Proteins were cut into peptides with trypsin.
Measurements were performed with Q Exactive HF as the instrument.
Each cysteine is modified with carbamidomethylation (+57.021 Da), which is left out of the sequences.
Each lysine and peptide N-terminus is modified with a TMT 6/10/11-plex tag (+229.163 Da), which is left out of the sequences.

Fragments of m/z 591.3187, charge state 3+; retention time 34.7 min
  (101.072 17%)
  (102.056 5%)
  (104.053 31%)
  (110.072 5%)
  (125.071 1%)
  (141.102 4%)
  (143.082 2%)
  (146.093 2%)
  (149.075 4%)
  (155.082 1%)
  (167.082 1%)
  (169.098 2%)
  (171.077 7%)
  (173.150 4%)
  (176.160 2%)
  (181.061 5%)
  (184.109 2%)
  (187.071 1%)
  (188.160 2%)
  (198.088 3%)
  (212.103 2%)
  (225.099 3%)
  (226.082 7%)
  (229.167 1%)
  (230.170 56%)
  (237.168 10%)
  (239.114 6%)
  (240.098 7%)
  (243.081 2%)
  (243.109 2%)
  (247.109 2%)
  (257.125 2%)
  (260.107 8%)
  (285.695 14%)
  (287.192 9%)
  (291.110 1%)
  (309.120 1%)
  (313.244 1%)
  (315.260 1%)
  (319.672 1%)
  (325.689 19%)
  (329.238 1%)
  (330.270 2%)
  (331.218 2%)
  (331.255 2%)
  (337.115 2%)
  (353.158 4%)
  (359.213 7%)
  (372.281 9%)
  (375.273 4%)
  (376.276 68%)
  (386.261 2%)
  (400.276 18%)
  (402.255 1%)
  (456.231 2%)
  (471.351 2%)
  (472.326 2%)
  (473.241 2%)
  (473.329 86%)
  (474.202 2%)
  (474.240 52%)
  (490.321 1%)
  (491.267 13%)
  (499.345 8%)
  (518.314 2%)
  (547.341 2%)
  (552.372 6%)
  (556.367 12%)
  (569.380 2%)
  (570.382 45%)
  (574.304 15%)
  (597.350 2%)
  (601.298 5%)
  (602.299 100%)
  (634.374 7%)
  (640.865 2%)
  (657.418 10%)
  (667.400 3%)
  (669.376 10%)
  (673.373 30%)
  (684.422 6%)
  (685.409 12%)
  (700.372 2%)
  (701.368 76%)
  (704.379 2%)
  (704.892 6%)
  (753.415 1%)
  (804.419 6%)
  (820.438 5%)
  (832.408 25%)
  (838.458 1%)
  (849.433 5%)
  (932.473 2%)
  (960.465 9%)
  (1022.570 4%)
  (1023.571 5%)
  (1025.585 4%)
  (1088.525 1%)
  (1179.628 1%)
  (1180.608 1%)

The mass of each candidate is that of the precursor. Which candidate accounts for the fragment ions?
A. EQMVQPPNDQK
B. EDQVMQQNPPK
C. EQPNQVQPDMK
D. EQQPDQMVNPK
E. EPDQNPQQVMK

It's B: EDQVMQQNPPK. Compare the matched b and y ions: 2 for A, 13 for B, 2 for C, 4 for D and 2 for E.

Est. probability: 0.99
Peak assignments:
mz,ion
602.299,b3
473.329,y2
701.368,b4
376.276,y1
230.170,whole tag
474.240,b2
570.382,y3
104.053,M immonium
673.373,a4
832.408,b5
101.072,Q immonium
574.304,a3
285.695,y3 2+
237.168,y2 2+
960.465,b6
260.107,internal MQ
359.213,b1
684.422,y4
552.372,y3-H2O
102.056,E immonium
667.400,y4-NH3
243.109,internal QN
331.218,a1
474.202,internal DQVM
257.125,internal QQ
212.103,internal NP
184.109,internal NP-CO
456.231,b2-H2O
932.473,a6
1088.525,b7